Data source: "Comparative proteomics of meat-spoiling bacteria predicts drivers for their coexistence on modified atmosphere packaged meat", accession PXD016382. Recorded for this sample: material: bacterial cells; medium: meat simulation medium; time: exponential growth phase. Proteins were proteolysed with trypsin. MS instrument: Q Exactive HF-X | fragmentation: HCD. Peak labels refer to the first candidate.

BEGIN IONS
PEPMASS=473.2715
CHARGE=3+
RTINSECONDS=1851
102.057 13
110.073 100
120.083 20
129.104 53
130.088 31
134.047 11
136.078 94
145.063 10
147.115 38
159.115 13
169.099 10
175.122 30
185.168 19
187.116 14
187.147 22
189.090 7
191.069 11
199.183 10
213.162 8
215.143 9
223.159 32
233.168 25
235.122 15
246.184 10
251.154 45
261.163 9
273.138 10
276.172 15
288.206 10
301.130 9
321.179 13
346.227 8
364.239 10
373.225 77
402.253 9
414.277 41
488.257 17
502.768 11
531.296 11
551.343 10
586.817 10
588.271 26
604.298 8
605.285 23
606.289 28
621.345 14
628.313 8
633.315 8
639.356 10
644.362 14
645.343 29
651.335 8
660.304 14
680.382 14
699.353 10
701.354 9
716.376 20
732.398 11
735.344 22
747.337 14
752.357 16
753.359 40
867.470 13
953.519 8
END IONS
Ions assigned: {"y(1) +K": 147.115, "y(2) +V": 246.184, "y(3)++ +A": 159.115, "y(4) +P": 414.277, "y(5) +H": 551.343, "y(5)++": 276.172, "y(6) +E": 680.382, "y(9) +SSV": 953.519, "b(2) +HL": 251.154, "b(3) +I": 364.239, "b(6) +TSS": 639.356, "b(8) +VE": 867.470, "b(9)++ +H": 502.768, "b(11)++ +PA": 586.817, "y(1)-H2O": 129.104, "y(1)-NH3": 130.088, "b(3)-H2O": 346.227, "b(6)-H2O": 621.345, "a(2)": 223.159, "immonium E": 102.057, "immonium H": 110.073}
Candidate peptides:
1) HLITSSVEHPAVK | 99%
PTMs: none | Elemental formula: C63H104N18O19 | Calculated mass: 1416.7725 Da | Explained intensity: 39% | Residues whose order the peaks leave open: H1-L2
Likely also present: YGPHTLSGDDPTR, 3+, precursor 472.56. Ions: y(1) 175.122, y(3) 373.225, y(4) 488.257, y(6) 660.304, y(7) 747.337